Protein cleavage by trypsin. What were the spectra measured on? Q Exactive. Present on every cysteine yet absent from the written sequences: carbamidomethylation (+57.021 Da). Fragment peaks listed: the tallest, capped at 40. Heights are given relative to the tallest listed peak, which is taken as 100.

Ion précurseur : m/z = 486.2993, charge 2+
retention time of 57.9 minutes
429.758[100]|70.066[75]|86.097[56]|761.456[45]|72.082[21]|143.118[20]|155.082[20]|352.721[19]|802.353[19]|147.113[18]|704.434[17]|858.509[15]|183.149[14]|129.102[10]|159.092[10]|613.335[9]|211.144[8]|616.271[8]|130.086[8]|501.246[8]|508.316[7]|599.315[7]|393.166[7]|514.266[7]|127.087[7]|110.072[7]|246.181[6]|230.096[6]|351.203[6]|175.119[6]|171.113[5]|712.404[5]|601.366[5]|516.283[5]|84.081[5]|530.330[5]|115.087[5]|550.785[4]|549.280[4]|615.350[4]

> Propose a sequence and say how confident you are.
* LPGPVYVVK, probability 0.99

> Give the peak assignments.
- y1 +K, 147.11
- y2 +V, 246.18
- y4 +YV, 508.32
- y6 +PV, 704.43
- y6 2+, 352.72
- y7 +G, 761.46
- y8 +P, 858.51
- y8 2+, 429.76
- b2 +LP, 211.14
- y1-H2O, 129.10
- y1-NH3, 130.09
- a2, 183.15
- internal PG-CO, 127.09
- internal PG, 155.08
- internal PGPV, 351.20
- internal PGPVY, 514.27
- internal PGPVYV, 613.34
- P immonium, 70.07
- V immonium, 72.08
- K-NH3 immonium, 84.08
- L/I immonium, 86.10